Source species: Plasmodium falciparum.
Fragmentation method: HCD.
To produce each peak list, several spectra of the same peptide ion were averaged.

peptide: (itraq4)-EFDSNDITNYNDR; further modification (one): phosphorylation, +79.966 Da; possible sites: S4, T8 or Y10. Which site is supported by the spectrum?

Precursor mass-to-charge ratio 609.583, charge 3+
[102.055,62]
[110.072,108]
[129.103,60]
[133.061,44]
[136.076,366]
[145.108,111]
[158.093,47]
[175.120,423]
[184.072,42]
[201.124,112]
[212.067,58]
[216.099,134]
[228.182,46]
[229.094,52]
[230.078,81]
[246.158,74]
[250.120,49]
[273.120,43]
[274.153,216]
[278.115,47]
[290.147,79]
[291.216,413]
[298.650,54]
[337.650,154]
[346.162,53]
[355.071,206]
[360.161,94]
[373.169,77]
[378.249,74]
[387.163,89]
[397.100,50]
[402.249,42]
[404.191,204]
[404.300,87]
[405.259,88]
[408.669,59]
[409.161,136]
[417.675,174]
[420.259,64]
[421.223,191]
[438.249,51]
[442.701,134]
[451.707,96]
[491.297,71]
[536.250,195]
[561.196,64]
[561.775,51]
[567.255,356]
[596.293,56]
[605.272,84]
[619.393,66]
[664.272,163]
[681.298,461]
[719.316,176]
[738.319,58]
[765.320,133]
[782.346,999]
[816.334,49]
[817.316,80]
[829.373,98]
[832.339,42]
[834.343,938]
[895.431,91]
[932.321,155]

The ions y6 at 782.346, y7 at 895.431 and b6 at 932.321 fit S4 and not T8. Checked against y4 at 567.255, y5 at 681.298 and y6 at 782.346: S4 fits, no fit for Y10. The site of modification is S4; the peptide is (itraq4)-EFDS(ph)NDITNYNDR.

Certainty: 99%
Annotated peaks: 102.055 = Imm-E; 136.076 = Imm-Y; 145.108 = whole tag; 158.093 = y1-NH3; 175.120 = y1; 216.099 = internal TN; 230.078 = internal ND; 246.158 = a1; 250.120 = internal NY-CO; 273.120 = y2-NH3; 274.153 = b1; 278.115 = internal NY; 290.147 = y2; 387.163 = y3-NH3; 404.191 = y3; 421.223 = b2; 536.250 = b3; 567.255 = y4; 605.272 = b4-H3PO4; 664.272 = y5-NH3; 681.298 = y5; 719.316 = b5-H3PO4; 765.320 = y6-NH3; 782.346 = y6; 834.343 = b6-H3PO4; 895.431 = y7; 932.321 = b6